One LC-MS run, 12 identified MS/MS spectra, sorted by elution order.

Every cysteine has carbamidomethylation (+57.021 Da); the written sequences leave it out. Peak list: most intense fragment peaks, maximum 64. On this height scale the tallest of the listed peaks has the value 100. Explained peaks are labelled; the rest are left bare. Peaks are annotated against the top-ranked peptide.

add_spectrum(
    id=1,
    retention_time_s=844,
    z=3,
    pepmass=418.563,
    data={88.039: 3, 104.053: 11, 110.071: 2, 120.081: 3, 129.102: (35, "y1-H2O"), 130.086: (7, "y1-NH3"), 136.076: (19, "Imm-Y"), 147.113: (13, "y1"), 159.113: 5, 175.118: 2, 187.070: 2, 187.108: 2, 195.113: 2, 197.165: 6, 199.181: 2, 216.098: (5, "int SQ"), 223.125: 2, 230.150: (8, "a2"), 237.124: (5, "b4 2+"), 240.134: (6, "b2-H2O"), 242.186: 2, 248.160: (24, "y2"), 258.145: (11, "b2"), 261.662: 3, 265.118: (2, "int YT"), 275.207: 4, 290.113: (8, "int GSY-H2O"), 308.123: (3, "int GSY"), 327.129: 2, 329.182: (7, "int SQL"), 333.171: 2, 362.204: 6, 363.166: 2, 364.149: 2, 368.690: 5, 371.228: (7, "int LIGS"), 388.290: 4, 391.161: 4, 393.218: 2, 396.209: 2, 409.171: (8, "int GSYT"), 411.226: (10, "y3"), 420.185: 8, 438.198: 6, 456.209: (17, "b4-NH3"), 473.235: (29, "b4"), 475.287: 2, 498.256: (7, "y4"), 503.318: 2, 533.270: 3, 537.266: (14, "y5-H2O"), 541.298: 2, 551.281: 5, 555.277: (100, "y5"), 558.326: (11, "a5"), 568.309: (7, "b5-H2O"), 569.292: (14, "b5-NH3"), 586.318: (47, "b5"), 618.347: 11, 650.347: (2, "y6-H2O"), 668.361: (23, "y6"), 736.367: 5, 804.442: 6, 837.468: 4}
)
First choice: KESQLIGSYTK
Reliability: 99%
Likely also present: AKHGGVDAMSVDDLKK, charge 4, m/z 418.47; its peaks: y2 275.207, y3 388.290, y4 503.318, y5 618.347, y7 804.442

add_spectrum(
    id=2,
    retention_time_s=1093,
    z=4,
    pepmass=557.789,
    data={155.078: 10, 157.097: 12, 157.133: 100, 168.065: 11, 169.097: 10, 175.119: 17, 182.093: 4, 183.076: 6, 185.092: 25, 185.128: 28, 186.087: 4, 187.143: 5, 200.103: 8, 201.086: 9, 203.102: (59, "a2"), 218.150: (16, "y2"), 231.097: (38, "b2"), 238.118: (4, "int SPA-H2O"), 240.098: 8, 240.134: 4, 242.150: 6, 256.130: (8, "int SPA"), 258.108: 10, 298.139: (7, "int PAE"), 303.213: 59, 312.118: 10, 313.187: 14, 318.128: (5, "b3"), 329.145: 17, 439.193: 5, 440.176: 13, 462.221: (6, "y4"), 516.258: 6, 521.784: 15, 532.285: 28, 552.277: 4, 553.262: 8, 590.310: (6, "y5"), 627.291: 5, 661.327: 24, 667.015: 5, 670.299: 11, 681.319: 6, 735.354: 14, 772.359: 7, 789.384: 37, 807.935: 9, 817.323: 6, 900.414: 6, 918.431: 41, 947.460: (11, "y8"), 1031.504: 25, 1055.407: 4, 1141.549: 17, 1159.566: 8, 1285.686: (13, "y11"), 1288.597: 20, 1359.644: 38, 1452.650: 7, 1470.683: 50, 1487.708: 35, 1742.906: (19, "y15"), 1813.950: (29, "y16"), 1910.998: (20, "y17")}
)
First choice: TESPAEAEKPKIEEVKDEAK
Reliability: 90%

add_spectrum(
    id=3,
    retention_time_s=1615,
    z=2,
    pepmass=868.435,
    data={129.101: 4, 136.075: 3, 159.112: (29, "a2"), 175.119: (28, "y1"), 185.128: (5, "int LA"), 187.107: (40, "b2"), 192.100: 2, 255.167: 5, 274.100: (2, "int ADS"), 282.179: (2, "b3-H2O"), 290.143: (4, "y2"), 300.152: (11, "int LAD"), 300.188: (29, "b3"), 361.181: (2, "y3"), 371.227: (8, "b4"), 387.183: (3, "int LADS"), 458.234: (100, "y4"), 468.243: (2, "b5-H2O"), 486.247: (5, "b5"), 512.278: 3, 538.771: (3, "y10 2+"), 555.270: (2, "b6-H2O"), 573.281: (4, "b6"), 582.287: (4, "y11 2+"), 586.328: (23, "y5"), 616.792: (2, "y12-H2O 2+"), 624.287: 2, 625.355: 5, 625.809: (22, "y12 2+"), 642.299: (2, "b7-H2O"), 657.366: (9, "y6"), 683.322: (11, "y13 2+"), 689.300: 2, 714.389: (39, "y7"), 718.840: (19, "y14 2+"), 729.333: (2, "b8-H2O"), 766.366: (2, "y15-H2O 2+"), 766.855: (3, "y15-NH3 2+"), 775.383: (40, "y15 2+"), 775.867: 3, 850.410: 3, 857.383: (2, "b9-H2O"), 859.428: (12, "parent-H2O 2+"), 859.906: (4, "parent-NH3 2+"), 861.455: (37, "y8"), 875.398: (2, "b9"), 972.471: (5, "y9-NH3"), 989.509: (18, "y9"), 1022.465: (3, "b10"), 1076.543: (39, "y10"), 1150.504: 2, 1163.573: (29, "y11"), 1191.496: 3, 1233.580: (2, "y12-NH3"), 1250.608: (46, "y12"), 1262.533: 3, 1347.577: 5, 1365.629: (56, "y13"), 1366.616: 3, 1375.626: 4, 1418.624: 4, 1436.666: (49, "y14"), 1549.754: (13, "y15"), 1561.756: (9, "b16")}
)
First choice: SVLADSSSQFGAKPADR
Reliability: 99%

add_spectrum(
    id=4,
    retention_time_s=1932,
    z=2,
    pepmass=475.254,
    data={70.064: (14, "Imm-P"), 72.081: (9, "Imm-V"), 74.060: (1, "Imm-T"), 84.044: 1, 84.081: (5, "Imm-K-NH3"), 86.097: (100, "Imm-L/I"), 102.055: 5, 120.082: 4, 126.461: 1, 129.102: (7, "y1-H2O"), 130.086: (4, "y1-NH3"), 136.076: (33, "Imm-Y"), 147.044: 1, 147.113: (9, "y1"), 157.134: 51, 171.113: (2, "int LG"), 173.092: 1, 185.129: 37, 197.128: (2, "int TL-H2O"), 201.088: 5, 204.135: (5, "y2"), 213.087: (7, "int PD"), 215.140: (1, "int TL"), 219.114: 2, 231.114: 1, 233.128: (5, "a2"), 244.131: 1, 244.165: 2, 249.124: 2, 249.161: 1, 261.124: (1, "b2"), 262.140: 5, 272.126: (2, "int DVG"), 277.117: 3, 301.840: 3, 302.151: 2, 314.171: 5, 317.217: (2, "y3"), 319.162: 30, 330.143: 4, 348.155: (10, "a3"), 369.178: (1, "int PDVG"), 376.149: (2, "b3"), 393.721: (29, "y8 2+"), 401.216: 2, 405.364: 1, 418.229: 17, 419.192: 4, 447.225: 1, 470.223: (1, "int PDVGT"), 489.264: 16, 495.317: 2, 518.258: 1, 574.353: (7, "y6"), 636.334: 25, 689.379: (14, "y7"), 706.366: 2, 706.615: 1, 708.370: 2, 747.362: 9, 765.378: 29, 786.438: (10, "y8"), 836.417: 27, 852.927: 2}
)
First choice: YPDVGTLGK
Reliability: 99%

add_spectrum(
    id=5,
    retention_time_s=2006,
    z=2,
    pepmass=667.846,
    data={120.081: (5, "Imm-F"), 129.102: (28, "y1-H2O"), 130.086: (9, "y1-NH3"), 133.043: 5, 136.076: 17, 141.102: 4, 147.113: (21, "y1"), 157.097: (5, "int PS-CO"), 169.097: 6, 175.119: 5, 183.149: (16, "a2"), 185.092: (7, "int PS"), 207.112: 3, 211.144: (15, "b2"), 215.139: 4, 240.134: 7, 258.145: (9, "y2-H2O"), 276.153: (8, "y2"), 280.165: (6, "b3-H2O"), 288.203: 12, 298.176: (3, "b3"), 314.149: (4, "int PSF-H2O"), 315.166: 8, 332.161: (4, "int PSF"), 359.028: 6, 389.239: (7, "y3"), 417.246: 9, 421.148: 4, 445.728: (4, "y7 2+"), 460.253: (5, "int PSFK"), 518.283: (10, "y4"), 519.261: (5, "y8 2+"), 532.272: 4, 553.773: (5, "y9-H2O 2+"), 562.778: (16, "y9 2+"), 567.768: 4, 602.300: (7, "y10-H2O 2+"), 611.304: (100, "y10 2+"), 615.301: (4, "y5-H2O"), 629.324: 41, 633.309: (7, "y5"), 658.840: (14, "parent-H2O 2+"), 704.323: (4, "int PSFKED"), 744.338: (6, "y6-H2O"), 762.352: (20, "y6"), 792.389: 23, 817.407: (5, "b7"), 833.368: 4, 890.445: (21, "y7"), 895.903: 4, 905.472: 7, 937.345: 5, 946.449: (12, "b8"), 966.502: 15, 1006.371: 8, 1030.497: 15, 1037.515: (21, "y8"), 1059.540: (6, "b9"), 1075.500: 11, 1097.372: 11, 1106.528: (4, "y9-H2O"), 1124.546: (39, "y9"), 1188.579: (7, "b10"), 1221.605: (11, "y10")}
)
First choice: LPSFKEDELEK
Reliability: 99%

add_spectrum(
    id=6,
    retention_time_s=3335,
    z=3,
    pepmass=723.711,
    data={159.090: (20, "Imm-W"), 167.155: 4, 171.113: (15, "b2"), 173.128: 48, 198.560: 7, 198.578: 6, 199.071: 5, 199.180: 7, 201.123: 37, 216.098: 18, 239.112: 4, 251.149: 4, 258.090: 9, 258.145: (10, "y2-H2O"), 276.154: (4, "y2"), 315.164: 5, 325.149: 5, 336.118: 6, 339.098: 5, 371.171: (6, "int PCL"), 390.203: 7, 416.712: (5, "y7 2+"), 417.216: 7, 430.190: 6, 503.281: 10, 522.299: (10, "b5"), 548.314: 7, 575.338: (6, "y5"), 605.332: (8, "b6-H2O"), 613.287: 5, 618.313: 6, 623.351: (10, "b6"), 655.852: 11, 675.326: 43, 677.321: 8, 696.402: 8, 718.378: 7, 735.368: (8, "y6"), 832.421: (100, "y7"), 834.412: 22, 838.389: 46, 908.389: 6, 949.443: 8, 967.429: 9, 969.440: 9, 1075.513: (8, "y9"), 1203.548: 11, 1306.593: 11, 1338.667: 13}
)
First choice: GITHLTIKDDGWPCLSVEK
Reliability: 90%
Likely also present: SLLSDNLSNEEEYGDINEK, charge 3, m/z 723.67; its peaks: b2 201.123, y4 503.281, y6 675.326, y7 838.389, y8 967.429

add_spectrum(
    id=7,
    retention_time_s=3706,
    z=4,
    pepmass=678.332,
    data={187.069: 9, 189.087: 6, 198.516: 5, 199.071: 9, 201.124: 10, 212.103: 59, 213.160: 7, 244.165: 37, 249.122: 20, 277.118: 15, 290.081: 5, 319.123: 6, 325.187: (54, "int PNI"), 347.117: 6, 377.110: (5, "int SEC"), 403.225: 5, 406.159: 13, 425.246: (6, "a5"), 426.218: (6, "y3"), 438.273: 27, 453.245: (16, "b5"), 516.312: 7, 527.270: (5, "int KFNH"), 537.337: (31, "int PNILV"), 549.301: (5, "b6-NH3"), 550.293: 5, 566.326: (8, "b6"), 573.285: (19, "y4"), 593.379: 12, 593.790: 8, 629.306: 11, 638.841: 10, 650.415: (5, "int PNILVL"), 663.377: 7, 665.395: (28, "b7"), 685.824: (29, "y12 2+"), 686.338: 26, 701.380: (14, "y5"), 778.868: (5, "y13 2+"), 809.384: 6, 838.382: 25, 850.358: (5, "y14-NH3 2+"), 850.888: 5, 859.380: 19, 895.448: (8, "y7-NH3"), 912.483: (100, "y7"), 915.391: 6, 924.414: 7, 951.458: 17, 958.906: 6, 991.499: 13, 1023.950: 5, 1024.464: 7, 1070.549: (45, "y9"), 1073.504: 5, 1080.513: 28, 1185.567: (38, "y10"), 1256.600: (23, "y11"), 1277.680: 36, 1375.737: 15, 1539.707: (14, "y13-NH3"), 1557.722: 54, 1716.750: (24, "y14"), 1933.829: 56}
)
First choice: GAPNILVLSECWNADGTPNKFNHR
Reliability: 99%
Likely also present: FEELCQDLFR, charge 2, m/z 678.82; its peaks: b2 277.118, b3 406.159, y4 550.293, y6 838.382, y8 1080.513

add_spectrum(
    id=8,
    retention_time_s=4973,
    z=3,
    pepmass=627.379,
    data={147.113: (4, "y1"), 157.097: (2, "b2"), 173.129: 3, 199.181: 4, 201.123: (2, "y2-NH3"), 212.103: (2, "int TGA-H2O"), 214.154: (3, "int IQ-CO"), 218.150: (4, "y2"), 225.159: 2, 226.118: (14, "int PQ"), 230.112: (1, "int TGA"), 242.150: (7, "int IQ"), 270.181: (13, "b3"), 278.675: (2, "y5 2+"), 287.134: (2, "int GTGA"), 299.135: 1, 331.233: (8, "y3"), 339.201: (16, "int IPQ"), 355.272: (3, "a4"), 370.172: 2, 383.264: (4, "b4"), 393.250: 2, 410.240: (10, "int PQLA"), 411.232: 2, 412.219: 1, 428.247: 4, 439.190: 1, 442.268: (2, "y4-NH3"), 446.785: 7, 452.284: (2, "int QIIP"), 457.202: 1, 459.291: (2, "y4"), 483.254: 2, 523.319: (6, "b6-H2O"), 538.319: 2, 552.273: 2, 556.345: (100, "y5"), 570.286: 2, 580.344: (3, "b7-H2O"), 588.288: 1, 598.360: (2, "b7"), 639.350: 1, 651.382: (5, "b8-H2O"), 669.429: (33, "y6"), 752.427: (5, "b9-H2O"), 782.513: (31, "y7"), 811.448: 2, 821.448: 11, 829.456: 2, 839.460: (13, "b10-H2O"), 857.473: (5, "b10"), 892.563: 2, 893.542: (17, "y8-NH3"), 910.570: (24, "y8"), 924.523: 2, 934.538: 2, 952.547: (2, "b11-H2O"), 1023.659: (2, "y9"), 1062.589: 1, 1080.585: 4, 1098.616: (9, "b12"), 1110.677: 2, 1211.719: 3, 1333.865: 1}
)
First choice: VGIIGTGATSIQIIPQLAK
Reliability: 99%

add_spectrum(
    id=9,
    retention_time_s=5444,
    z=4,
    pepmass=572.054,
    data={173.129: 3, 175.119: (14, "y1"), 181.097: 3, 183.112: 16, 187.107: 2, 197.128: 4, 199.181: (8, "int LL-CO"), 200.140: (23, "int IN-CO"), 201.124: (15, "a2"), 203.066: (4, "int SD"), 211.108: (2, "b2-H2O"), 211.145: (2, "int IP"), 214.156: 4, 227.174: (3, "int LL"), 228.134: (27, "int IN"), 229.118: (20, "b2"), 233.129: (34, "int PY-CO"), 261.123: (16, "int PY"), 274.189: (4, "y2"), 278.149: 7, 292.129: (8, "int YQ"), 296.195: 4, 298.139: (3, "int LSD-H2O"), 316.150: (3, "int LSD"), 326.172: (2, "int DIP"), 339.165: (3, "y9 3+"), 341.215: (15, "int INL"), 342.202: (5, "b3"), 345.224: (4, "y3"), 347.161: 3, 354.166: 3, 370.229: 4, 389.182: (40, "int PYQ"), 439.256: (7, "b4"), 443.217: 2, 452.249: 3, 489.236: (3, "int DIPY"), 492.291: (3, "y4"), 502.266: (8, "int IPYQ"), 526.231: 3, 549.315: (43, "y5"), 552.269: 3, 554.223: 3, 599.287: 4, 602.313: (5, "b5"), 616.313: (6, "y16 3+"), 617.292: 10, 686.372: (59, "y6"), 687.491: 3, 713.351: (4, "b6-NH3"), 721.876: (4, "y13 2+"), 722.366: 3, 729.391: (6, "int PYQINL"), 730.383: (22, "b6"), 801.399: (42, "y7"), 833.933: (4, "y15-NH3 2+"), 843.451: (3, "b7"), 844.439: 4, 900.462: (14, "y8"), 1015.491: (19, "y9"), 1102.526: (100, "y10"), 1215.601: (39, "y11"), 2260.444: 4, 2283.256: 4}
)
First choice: LDIPYQINLLSDVDHGFAVR
Reliability: 99%

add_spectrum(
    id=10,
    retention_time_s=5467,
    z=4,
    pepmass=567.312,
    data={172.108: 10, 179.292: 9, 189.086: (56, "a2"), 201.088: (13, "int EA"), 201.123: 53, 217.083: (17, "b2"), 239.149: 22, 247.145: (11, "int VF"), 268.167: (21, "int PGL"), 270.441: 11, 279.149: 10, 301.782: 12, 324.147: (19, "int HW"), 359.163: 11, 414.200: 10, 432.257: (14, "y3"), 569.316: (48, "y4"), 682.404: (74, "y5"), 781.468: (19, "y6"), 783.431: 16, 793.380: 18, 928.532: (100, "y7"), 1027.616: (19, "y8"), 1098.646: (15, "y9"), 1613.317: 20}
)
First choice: DTQKPGLADIEAVFVLHWVK
Reliability: 90%

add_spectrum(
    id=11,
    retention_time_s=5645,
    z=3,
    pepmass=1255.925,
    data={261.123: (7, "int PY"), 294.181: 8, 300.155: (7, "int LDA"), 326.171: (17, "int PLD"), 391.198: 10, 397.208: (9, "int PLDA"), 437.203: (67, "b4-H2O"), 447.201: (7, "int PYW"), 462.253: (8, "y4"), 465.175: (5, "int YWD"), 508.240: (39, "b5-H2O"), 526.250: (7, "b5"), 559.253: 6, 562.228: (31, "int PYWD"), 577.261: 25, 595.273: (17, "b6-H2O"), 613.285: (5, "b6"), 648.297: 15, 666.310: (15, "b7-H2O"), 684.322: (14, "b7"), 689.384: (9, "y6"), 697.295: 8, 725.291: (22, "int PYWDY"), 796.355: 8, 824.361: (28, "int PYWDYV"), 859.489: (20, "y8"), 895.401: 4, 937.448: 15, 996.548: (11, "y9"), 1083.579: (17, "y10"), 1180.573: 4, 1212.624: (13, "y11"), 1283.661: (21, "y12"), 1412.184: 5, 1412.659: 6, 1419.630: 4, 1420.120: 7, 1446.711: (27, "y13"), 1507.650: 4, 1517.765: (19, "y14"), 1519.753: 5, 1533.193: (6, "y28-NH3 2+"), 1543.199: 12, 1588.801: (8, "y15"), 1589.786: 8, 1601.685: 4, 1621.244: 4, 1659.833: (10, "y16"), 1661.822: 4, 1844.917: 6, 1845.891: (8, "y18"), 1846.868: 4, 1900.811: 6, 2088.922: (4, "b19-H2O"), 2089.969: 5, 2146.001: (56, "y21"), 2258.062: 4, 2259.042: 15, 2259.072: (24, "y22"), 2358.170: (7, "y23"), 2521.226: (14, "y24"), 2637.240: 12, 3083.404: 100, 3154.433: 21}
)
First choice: EPLDASAPYWDYVIGNEGEAAAYAESHGLNITDVK
Reliability: 99%

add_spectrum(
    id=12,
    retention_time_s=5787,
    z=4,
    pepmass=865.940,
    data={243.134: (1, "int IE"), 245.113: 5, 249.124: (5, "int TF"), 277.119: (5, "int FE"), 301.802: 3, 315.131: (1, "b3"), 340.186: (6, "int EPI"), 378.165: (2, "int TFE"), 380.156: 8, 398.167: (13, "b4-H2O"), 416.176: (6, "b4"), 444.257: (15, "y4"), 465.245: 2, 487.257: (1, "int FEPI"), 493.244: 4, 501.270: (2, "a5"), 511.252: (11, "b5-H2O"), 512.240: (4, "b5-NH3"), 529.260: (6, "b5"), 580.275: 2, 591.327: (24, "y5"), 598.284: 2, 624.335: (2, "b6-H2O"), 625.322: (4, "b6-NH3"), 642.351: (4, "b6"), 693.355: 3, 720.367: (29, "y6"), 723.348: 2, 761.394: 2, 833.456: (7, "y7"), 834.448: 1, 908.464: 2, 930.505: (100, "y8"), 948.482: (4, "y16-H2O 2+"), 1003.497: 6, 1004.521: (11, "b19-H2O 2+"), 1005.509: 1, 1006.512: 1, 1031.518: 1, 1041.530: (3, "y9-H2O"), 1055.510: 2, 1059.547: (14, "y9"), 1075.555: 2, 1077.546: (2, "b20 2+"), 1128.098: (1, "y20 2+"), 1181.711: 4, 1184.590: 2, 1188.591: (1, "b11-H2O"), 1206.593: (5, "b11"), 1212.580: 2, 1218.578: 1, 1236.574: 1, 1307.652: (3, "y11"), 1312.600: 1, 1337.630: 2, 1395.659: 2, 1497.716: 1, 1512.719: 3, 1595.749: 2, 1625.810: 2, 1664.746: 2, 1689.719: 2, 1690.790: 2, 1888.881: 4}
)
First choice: EANTIISLSNYNGVALHDLQTFEPIEFPTAR
Reliability: 90%

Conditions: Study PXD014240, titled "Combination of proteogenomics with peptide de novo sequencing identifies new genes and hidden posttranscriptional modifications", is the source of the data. The sample derives from Sordaria macrospora. Sample details: strain: R19027 (wild type); genotype: wild type; genome: PRJNA391581; material: mycelium; time: 7 days; medium: BMM liquid medium; method: trypsin digestion, pH 8. Digestion enzyme: trypsin.